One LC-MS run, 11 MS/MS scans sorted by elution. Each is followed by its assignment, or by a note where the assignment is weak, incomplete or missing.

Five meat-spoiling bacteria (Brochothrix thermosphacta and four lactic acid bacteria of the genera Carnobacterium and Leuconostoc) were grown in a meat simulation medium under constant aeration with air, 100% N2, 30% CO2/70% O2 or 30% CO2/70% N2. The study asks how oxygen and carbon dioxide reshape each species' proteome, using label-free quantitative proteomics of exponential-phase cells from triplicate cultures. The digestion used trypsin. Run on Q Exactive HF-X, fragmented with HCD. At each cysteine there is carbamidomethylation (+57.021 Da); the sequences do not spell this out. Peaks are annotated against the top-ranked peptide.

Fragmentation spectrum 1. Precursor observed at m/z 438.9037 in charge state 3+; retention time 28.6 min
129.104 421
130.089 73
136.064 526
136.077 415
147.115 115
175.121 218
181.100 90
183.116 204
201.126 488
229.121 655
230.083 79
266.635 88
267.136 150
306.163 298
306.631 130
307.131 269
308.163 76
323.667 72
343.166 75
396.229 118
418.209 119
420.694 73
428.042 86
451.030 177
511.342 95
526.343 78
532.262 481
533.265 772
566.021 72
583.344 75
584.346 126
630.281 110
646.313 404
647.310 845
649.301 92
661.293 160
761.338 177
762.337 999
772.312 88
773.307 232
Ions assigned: 175.121 y1, 418.209 y3, 661.293 y5, 526.343 b5, 772.312 y6-NH3, 396.229 b4-NH3
Top hit: KGLNLQNENER
Match confidence: high, 90%

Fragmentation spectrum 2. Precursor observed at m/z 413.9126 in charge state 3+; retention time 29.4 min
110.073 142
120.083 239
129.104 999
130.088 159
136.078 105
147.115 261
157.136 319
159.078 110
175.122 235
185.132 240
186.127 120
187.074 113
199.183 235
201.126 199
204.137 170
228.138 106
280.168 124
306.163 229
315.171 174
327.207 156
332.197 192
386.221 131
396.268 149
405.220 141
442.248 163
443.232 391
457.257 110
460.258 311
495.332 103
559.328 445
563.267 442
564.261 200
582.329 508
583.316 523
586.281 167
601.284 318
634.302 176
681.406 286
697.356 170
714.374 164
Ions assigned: 147.115 y1, 204.137 y2, 332.197 y3, 460.258 y4, 559.328 y5, 280.168 y5++, 187.074 b2, 315.171 b3, 582.329 b6, 681.406 b7, 129.104 y1-H2O, 130.088 y1-NH3, 186.127 y2-H2O, 442.248 y4-H2O, 443.232 y4-NH3, 159.078 a2, 327.207 int(VVQ), 396.268 int(KPLG)
Top hit: GEKPLGVVQQGK
Match confidence: very high, 99%

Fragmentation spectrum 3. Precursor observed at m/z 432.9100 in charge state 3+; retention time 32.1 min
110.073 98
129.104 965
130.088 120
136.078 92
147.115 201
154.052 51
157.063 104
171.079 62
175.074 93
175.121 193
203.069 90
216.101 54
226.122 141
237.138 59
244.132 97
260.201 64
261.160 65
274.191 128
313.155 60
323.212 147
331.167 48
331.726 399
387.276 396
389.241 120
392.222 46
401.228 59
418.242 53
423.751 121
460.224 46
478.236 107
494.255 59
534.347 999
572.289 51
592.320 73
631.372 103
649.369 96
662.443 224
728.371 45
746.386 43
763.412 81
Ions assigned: 147.115 y1, 261.160 y2, 494.255 y8++, 592.320 y10++, 130.088 y1-NH3, 244.132 y2-NH3, 110.073 immonium H
Top hit: IPVHM(+15.99)VETINK
Match confidence: high, 90%

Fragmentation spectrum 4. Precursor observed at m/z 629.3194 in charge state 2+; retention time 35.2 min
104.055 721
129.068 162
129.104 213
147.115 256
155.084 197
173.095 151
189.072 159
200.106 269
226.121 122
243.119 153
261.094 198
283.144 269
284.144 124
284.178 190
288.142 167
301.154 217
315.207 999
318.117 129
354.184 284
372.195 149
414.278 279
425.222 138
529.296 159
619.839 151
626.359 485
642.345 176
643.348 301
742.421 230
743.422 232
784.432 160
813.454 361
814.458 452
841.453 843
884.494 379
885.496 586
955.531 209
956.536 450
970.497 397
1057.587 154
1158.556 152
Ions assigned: 147.115 y1, 315.207 y3, 414.278 y4, 626.359 y6, 784.432 y8, 841.453 y9, 970.497 y10, 1158.556 y12, 288.142 b3, 129.104 a2, 189.072 int(GM), 261.094 int(ME), 318.117 int(GME), 104.055 immonium M
Top hit: VGMEGGTPDVPAK
Match confidence: very high, 99%
Likely also present: AGATAAAVWTAHK [z=2] - 129.068 b2, 200.106 b3, 284.178 y2, 301.154 b4, 372.195 b5, 642.345 y5

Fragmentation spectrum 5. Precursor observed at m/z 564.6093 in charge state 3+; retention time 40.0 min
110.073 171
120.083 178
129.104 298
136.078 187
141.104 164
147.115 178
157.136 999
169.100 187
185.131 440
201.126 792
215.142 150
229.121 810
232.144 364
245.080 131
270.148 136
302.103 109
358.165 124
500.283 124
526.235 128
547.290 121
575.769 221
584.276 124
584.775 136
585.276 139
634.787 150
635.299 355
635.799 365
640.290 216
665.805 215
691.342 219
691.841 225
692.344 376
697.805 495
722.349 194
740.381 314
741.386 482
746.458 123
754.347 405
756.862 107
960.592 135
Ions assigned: 232.144 y2, 526.235 y9++, 575.769 y10++, 640.290 y11++, 697.805 y12++, 754.347 y13++, 185.131 b2, 665.805 y12-CH4SO++, 722.349 y13-CH4SO++, 157.136 a2, 358.165 int(IDE)
Top hit: AIIDEVEKEM(+15.99)NGDGR
Match confidence: high, 90%

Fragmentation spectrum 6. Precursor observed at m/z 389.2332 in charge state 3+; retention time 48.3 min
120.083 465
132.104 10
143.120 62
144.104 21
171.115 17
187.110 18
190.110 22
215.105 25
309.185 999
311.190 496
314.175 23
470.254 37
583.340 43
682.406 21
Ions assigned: 470.254 y4, 682.406 y6, 171.115 b2, 583.340 b6, 143.120 a2
Top hit: GLVDVVIGTHR
Match confidence: high, 90%

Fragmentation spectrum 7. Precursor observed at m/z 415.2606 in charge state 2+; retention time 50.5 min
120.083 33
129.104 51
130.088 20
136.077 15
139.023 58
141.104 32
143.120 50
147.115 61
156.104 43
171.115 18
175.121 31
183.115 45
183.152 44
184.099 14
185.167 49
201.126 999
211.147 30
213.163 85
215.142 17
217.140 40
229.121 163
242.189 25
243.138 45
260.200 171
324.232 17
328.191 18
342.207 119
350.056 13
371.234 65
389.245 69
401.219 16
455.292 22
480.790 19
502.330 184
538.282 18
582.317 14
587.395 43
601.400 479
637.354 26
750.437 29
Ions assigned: 147.115 y1, 260.200 y2, 389.245 y3, 502.330 y4, 601.400 y5, 229.121 b2, 328.191 b3, 129.104 y1-H2O, 130.088 y1-NH3, 242.189 y2-H2O, 371.234 y3-H2O, 201.126 a2, 185.167 int(IV-CO), 213.163 int(IV), 215.142 int(LE-CO), 243.138 int(LE), 342.207 int(VLE), 455.292 int(IVLE)
Top hit: DIVLELK
Match confidence: very high, 98%

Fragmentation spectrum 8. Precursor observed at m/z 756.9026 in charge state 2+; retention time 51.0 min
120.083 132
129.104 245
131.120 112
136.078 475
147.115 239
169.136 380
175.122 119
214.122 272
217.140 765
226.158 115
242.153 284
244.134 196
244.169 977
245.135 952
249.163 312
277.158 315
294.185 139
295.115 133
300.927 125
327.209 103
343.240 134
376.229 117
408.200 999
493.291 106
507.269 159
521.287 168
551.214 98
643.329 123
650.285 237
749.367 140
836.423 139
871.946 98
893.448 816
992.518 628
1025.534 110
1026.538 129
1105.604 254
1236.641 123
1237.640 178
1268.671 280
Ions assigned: 147.115 y1, 244.169 y2, 343.240 y3, 836.423 y7, 893.448 y8, 992.518 y9, 1105.604 y10, 1268.671 y11, 245.135 b2, 408.200 b3, 521.287 b4, 129.104 y1-H2O, 226.158 y2-H2O, 217.140 a2, 493.291 a4, 244.134 int(VGS), 249.163 int(YL-CO), 277.158 int(YL), 295.115 int(MY), 376.229 int(YLV), 507.269 int(MYLV), 136.078 immonium Y
Top hit: IMYLVGSNEYVPK
Match confidence: very high, 99%

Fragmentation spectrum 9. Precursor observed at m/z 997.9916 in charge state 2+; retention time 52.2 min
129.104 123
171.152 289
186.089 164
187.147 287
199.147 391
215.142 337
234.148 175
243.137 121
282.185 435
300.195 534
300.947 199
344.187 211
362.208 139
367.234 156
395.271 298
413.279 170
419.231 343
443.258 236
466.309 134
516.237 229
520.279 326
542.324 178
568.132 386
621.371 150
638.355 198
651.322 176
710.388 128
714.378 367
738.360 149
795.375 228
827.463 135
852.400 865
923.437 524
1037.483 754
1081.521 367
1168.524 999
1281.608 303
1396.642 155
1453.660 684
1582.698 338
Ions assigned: 234.148 y2, 362.208 y4, 419.231 y5, 520.279 y6, 651.322 y7, 738.360 y8, 795.375 y9, 852.400 y10, 923.437 y11, 1037.483 y12, 1168.524 y13, 1281.608 y14, 1396.642 y15, 1453.660 y16, 1582.698 y17, 199.147 b2, 300.195 b3, 413.279 b4, 542.324 b5, 714.378 b7, 827.463 b8, 129.104 y1-H2O, 282.185 b3-H2O, 395.271 b4-H2O, 171.152 a2, 186.089 int(NA), 187.147 int(TL-CO), 215.142 int(TL), 243.137 int(LE), 344.187 int(TLE), 443.258 int(VTLE)
Top hit: VVTLEGDIMNAGGSMTGGASK
Match confidence: very high, 99%

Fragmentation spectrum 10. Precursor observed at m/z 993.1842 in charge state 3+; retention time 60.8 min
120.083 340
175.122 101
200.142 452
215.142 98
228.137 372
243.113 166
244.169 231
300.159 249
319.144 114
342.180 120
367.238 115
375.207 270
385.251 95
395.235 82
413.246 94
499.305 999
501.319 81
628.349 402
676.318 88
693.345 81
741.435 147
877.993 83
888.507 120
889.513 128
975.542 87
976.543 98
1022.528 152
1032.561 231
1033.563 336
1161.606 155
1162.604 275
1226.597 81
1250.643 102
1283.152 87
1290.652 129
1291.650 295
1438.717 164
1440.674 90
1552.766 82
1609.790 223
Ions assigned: 244.169 y2, 1022.528 y10, 1250.643 y12, 1226.597 y24++, 1283.152 y25++, 300.159 b3, 413.246 b4, 395.235 b4-H2O, 215.142 a2, 385.251 a4, 120.083 immonium F
Top hit: ELGIIDLDTGKSEGDALDLSDGLAFTSPK
Match confidence: low, 60%

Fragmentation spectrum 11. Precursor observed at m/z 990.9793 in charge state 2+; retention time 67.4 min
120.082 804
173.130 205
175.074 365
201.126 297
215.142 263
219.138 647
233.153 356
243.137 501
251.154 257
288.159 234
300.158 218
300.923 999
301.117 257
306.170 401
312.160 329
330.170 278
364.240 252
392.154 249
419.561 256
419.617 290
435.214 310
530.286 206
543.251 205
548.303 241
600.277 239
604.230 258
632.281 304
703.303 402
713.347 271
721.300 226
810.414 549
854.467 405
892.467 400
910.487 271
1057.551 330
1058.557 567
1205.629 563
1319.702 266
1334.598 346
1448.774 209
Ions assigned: 219.138 y2, 306.170 y3, 435.214 y4, 548.303 y5, 392.154 b3, 1334.598 b12, 201.126 y2-H2O, 288.159 y3-H2O, 530.286 y5-H2O, 604.230 b5-H2O, 703.303 b6-H2O, 312.160 int(ETV-H2O), 330.170 int(ETV), 120.082 immonium F
Top hit: EFDETVLNDEAAVIESSI
Match confidence: high, 90%